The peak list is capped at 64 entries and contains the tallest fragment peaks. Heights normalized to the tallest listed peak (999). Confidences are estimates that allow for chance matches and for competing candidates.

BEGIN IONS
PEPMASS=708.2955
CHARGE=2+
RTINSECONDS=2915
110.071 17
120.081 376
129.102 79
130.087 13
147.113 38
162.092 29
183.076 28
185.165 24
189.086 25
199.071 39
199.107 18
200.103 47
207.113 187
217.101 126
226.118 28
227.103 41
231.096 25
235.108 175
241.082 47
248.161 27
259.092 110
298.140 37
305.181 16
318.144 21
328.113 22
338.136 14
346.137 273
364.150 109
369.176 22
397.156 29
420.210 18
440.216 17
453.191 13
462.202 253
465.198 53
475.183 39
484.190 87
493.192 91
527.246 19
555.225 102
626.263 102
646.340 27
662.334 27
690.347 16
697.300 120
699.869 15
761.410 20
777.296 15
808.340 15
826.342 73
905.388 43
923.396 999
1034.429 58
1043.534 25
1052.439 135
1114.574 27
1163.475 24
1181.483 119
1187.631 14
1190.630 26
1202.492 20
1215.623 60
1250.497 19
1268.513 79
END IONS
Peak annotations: 923.396 y9, 120.081 imm. F, 346.137 b3-18, 462.202 y9^2, 207.113 a2, 235.108 b2, 1052.439 y10, 697.300 y7, 1181.483 y11, 259.092 int EE, 364.150 b3, 555.225 y5, 626.263 y6, 493.192 b4, 484.190 y4, 129.102 y1-18, 1268.513 y12, 826.342 y8, 1034.429 y10-18, 465.198 a4, 241.082 int EE-18, 905.388 y9-18, 227.103 int EP, 475.183 b4-18, 147.113 y1, 298.140 int PEA, 397.156 y3, 248.161 y2, 231.096 int EE-28, 1163.475 y11-18, 369.176 int PEAA, 527.246 int PEAAAS, 1250.497 y12-18, 199.107 int EP-28, 440.216 int PEAAA, 808.340 y8-18, 130.087 y1-17
Candidate sequences:
1. FSEEPEAAASC(+45.99)TK (confidence 0.99)
Mods: methylthio (MMTS) blocking on C11; Monoisotopic mass: 1414.5745 Da; Intensity explained: 84%; Cleavages seen: 12 of 12; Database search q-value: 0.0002; Observed mass: 1414.576 Da

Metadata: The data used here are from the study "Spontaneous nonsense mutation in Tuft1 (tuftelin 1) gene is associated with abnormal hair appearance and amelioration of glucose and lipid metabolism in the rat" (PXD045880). The sample originates from Rattus norvegicus. Experimental condition: strain: BXH6 recombinant inbred; material: liver; genotype: Tuft1 nonsense mutant. Digestion enzyme: trypsin. Measured on Orbitrap Exploris 480 (HCD).